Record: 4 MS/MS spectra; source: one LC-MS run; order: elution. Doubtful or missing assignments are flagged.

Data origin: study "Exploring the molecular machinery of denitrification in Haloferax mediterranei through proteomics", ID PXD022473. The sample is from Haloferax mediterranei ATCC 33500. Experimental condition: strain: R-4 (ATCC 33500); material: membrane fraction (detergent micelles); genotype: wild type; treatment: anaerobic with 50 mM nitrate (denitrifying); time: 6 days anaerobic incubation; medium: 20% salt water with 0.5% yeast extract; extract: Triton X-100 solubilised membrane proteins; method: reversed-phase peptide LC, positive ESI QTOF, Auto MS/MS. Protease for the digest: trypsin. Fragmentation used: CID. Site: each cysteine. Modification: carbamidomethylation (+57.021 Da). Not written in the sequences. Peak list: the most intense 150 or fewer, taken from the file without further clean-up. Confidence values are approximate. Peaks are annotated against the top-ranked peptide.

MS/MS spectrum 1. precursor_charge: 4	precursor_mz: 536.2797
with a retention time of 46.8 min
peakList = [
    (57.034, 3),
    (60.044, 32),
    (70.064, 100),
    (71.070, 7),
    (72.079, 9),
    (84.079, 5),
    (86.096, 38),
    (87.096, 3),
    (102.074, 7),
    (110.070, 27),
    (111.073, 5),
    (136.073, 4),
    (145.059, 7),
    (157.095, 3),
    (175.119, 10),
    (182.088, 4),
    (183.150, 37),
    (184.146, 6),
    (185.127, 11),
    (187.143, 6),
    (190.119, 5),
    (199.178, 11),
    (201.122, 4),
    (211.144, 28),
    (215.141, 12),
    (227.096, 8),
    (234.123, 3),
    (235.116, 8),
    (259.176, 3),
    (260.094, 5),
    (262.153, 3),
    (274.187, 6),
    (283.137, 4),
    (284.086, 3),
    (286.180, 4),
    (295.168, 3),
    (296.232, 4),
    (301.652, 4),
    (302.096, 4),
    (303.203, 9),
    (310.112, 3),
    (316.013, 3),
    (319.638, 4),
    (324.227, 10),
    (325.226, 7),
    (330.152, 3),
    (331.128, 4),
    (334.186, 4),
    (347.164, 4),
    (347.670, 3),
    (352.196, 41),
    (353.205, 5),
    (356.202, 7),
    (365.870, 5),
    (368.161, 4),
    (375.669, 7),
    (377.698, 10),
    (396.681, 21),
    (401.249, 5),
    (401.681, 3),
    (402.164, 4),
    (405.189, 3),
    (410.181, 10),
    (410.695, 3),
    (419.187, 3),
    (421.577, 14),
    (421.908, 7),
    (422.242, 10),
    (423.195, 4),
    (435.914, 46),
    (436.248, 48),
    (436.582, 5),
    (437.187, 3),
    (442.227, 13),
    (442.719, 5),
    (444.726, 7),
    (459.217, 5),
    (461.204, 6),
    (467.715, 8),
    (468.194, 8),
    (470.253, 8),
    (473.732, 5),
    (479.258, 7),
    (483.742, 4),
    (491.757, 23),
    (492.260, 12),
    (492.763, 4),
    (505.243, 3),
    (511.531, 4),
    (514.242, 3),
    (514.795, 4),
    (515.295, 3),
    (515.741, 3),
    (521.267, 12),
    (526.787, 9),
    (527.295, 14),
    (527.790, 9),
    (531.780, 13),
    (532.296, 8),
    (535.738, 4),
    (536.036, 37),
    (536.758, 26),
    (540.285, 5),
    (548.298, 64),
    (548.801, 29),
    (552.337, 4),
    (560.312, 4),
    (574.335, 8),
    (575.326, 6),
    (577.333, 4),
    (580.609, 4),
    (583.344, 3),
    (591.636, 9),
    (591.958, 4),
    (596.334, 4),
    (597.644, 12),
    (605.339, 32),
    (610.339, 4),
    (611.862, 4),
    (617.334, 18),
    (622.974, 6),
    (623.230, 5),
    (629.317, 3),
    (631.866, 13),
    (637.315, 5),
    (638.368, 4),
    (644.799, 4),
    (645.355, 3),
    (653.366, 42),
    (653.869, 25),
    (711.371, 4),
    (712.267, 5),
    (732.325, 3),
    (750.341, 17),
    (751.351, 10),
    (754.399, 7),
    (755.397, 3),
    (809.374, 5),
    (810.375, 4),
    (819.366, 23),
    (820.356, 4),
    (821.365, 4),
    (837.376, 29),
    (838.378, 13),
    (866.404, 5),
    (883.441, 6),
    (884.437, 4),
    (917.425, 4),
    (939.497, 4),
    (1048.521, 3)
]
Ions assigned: 175.119 is y1 +R, 274.187 is y2 +V, 560.312 is y4 +DK[+43.0058], 617.334 is y5 +G, 754.399 is y6 +H, 377.698 is y6^2, 883.441 is y7 +E, 442.227 is y7^2, 491.757 is y8^2 +V, 548.298 is y9^2 +I, 365.870 is y9^3, 653.366 is y11^2 +PI, 435.914 is y11^3, 597.644 is y16^3, 215.141 is b2 +TL, 352.196 is b3 +H, 347.164 is b6^2 +PED, 750.341 is b7 +G, 375.669 is b7^2, 837.376 is b8 +S, 419.187 is b8^2, 467.715 is b9^2 +P, 866.404 is y7-NH3, 596.334 is y10-NH3^2, 334.186 is b3-H2O, 732.325 is b7-H2O, 819.366 is b8-H2O, 410.181 is b8-H2O^2, 187.143 is a2, 809.374 is a8, 531.780 is precursor-H2O^4, 145.059 is internal GS, 183.150 is internal PI-CO, 211.144 is internal PI, 284.086 is internal EDG-H2O, 302.096 is internal EDG, 310.112 is internal HGD, 324.227 is internal PII, 479.258 is internal IVEH, 552.337 is internal PIIVE, 60.044 is immonium S, 70.064 is immonium P, 72.079 is immonium V, 86.096 is immonium L/I, 110.070 is immonium H, 111.073 is immonium H+i, 436.248 is y11^3+i, 436.582 is y11^3+2i, 492.260 is y8^2+i, 492.763 is y8^2+2i, 548.801 is y9^2+i, 653.869 is y11^2+i, 751.351 is b7+i, 755.397 is y6+i, 810.375 is a8+i, 838.378 is b8+i, 884.437 is y7+i
Top candidate: TLHPEDGSPIIVEHGDK[+43.0058]VR
Chance of being right: 90%

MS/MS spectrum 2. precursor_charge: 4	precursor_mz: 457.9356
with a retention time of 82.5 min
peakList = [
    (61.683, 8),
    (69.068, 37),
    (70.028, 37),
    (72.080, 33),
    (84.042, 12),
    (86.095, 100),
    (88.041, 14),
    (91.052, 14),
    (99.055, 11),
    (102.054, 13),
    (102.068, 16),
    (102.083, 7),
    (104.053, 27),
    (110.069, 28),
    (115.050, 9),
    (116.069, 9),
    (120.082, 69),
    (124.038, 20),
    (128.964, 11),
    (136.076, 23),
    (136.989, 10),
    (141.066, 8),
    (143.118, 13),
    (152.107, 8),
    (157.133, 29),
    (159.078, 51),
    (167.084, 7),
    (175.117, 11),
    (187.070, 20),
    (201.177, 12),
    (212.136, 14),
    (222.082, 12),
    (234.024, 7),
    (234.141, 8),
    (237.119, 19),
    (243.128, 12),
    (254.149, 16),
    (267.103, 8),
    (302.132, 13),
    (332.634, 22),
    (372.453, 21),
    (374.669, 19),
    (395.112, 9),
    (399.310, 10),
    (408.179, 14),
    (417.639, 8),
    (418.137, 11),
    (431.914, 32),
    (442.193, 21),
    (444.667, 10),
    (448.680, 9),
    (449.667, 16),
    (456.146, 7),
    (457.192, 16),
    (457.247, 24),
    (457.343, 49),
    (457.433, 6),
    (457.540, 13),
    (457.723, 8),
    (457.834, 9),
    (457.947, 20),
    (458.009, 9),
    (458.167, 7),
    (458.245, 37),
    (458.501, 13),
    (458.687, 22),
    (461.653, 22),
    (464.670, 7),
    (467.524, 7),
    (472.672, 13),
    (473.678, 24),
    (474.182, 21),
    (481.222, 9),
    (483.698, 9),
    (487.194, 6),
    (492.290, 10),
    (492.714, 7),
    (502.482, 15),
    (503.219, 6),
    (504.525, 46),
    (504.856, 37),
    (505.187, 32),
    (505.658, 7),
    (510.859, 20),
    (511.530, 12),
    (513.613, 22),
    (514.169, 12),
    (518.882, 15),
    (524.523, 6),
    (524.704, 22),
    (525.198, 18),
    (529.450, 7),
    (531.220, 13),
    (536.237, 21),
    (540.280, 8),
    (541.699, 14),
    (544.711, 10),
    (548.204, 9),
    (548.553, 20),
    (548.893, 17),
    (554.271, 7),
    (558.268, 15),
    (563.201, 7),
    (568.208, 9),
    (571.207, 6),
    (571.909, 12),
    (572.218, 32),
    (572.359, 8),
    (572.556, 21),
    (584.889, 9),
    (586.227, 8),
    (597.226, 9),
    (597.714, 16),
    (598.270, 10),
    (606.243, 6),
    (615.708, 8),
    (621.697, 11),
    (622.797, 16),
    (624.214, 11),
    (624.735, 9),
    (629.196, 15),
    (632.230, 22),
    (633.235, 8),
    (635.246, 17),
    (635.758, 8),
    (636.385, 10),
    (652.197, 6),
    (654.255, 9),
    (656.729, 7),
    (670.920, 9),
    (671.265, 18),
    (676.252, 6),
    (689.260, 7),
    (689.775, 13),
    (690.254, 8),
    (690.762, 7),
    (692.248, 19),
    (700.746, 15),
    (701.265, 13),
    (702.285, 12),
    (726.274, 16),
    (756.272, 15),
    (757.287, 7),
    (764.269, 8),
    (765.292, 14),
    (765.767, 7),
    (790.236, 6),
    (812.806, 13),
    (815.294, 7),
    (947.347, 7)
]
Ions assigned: nothing assigned
Top candidate: unassigned

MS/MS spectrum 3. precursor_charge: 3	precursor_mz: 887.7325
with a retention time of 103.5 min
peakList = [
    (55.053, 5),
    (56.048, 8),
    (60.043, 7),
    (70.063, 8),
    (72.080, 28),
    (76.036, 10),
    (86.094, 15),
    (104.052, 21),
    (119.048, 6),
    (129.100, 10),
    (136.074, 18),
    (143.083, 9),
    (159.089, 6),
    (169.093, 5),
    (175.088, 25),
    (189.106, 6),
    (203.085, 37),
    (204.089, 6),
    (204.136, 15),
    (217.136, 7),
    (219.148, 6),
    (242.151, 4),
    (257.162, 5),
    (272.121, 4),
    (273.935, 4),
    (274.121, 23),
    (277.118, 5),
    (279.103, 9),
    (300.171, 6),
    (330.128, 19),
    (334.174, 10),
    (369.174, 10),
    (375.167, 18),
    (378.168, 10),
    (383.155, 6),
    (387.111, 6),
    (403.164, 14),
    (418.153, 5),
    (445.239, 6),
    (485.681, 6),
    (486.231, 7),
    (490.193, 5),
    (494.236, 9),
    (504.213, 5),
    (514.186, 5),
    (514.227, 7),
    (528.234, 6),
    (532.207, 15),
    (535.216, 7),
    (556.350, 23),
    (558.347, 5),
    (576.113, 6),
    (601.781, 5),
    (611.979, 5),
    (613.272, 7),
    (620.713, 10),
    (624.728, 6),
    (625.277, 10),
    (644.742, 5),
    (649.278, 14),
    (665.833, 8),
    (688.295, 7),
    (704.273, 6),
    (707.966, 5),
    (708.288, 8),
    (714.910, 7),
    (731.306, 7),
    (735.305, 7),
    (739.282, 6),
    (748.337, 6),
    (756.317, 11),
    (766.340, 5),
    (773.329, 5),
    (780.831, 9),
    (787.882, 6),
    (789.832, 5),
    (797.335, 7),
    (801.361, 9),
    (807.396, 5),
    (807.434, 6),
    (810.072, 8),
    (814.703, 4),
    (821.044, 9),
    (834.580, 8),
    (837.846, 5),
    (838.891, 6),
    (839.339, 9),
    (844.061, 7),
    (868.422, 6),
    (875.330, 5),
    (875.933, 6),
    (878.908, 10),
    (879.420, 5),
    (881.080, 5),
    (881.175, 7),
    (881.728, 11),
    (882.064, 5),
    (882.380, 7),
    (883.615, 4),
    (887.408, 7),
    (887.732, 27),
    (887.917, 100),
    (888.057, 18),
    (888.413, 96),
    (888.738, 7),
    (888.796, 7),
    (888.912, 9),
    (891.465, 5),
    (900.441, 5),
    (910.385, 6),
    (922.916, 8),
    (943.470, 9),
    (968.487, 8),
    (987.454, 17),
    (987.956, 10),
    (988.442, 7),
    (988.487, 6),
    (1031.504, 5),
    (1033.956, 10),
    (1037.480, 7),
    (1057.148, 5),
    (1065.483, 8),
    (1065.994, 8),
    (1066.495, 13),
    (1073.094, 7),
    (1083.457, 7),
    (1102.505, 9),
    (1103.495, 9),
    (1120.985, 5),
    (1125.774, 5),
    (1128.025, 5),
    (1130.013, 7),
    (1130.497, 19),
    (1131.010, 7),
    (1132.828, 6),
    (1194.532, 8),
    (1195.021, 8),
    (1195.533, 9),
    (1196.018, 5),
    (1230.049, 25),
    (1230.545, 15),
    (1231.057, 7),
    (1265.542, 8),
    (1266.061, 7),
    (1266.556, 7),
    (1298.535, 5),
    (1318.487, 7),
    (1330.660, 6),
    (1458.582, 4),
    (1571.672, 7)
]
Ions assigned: 556.350 is y5, 900.441 is y8 +DND, 494.236 is y9^2 +S, 1102.505 is y10 +D, 987.454 is y17^2, 1065.483 is y19^2 +GV, 1130.013 is y20^2 +E, 1194.532 is y21^2 +E, 1230.049 is y22^2 +A, 1265.542 is y23^2 +A, 203.085 is b2 +MA, 274.121 is b3 +A, 403.164 is b4 +E, 532.207 is b5 +E, 688.295 is b7 +GV, 1083.457 is b10 +E[+21.9819]ML, 257.162 is y2-H2O, 1120.985 is y20-H2O^2, 514.186 is b5-H2O, 175.088 is a2, 375.167 is a4, 504.213 is a5, 881.728 is precursor-H2O^3, 887.732 is precursor^3, 330.128 is internal AEE, 378.168 is internal VDY, 70.063 is immonium P, 72.080 is immonium V, 86.094 is immonium L/I, 104.052 is immonium M, 136.074 is immonium Y, 204.089 is b2+i, 882.064 is precursor-H2O^3+i, 987.956 is y17^2+i, 1065.994 is y19^2+i, 1066.495 is y19^2+2i, 1230.545 is y22^2+i, 1231.057 is y22^2+2i
Top candidate: MAAEEGVEMLVDYVDSDNDPALQK plus a sodium ion in place of a proton (+21.982 Da), site not determined
Chance of being right: 40%

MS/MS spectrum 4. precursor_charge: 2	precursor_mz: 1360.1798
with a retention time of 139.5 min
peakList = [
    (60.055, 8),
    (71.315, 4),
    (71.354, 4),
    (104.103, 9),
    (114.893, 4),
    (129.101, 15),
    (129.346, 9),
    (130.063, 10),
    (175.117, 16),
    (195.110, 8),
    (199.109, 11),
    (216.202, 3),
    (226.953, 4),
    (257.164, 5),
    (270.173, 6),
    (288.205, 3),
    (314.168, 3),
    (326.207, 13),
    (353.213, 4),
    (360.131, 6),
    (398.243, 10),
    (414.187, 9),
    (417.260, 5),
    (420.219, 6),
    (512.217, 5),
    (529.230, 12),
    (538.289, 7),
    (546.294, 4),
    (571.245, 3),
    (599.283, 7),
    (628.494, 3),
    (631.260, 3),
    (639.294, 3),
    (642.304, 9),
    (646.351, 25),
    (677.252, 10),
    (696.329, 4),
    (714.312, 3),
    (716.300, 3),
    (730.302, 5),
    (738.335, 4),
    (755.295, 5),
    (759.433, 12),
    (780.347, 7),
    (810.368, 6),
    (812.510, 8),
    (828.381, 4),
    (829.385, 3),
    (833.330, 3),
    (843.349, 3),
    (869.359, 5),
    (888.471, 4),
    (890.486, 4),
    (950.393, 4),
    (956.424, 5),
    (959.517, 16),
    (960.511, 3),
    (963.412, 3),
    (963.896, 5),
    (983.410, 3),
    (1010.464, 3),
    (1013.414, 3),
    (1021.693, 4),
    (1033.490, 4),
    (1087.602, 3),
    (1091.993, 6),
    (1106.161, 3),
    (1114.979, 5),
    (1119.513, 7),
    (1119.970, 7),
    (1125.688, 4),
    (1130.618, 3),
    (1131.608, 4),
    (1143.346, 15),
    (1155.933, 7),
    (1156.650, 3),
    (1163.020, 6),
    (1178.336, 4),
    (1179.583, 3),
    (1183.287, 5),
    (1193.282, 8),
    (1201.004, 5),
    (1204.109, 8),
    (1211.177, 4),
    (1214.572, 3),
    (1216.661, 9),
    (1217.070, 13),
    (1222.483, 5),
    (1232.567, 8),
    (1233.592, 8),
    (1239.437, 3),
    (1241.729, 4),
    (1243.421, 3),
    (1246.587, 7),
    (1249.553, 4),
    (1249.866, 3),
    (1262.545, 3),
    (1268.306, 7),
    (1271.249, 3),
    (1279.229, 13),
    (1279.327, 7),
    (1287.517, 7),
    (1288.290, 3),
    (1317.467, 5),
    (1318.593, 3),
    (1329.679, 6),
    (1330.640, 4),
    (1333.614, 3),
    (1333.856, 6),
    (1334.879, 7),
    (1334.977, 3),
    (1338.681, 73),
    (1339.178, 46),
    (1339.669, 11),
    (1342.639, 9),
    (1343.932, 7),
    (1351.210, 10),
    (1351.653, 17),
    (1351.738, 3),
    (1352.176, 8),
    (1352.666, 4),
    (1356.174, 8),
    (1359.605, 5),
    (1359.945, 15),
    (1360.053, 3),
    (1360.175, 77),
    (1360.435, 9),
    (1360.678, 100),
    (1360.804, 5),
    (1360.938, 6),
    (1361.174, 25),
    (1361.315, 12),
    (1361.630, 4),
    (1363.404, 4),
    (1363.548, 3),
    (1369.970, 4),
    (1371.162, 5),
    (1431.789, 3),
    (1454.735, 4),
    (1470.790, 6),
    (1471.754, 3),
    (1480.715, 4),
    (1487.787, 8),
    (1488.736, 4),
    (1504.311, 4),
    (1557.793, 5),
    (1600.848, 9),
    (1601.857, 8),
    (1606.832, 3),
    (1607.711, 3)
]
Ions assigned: 175.117 is y1 +R, 288.205 is y2 +L, 646.351 is y5 +TEQ, 759.433 is y6 +I, 888.471 is y7 +E, 959.517 is y8 +A, 1130.618 is y9 +K[+43.0058], 1487.787 is y12 +EDL, 1600.848 is y13 +I, 398.243 is b4, 642.304 is b6 +ED, 828.381 is b7 +W, 1119.513 is b10 +GAY, 1217.070 is y20-NH3^2, 810.368 is b7-H2O, 1214.572 is b11-H2O, 1351.653 is precursor-NH3^2, 1360.175 is precursor^2, 314.168 is internal AEI, 829.385 is b7+i, 1360.678 is precursor^2+i, 1361.174 is precursor^2+2i, 1601.857 is y13+i
Top candidate: IGVQEDWGAYIEDLK[+43.0058]AEITEQLR
Chance of being right: 90%